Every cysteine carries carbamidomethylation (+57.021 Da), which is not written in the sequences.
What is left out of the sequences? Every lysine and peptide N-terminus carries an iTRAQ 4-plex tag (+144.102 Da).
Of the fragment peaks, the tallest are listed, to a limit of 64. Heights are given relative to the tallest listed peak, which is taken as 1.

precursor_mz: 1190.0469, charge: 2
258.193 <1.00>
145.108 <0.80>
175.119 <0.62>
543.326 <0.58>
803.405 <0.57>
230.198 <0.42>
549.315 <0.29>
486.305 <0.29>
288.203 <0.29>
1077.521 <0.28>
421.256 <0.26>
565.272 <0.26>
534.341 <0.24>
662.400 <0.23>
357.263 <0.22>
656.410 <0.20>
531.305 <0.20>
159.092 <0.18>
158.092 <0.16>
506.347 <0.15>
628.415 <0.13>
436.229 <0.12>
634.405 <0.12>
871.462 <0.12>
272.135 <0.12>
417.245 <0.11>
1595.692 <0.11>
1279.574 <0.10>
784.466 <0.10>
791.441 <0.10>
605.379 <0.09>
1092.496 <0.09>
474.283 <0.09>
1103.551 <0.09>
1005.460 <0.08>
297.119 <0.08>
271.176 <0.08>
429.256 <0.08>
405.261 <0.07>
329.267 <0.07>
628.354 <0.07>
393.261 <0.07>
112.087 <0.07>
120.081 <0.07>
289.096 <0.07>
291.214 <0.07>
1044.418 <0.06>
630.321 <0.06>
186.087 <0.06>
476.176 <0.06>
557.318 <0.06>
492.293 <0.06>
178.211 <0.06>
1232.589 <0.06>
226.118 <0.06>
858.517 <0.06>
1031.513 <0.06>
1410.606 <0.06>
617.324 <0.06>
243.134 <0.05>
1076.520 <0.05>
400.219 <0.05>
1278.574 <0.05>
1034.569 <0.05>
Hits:
- IFSGLAQCGAWGCFDEFNR: 99%
Chemical formula: C103[13C]3H151N28[15N]O30S2; Calculated mass: 2378.0694 Da; Matched intensity: 47%; Precursor neutral mass: 2378.079 Da
Peak identities: 258.193: b1, 145.108: tag ion, 175.119: y1, 230.198: a1, 549.315: b4, 565.272: y4, 662.400: b5, 531.305: b4-H2O, 159.092: W immonium, 158.092: y1-NH3, 436.229: y3, 634.405: a5, 272.135: y2-NH3, 474.283: b3-H2O, 405.261: b2, 112.087: R-NH3 immonium, 120.081: F immonium, 289.096: CGA internal, 1044.418: y8, 492.293: b3

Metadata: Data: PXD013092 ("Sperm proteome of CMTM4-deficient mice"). The analysed material came from Mus musculus. Experimental condition: material: sperm; itraq mix: Cmtm4 knockout and wild type. The digesting enzyme was trypsin. Measured on Q Exactive.